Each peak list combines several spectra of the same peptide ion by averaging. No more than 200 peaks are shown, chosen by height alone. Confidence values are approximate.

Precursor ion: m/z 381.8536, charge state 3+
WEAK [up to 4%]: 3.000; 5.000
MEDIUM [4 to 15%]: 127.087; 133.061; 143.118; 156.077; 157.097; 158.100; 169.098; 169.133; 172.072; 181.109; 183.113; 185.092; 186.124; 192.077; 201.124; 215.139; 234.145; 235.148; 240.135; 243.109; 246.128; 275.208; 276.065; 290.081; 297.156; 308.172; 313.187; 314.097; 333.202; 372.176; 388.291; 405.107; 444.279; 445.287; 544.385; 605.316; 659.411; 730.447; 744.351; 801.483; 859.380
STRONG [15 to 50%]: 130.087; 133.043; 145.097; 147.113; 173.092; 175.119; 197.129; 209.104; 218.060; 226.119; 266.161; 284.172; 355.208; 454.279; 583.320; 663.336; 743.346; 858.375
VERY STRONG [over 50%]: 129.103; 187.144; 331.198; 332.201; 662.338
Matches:
1. ATLDC(+57.02)EVAHK: near certain
Calculated mass: 1142.5390 Da
Bond coverage: 8 of 9
Order not fixed by the main ion series: A1-T2
Peak annotations:
147.11,y1
284.17,y2
355.21,y3
454.28,y4
583.32,y5
743.35,y6
372.18,y6++
858.38,y7
173.09,b2
129.10,y1-H2O
130.09,y1-NH3
266.16,y2-H2O
145.10,a2
308.17,internal VAH
405.11,internal DC(+57.02)E
133.04,imm C(cam)
744.35,y6 isotope
859.38,y7 isotope

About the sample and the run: The sample originates from Escherichia coli. Fragmentation used: HCD.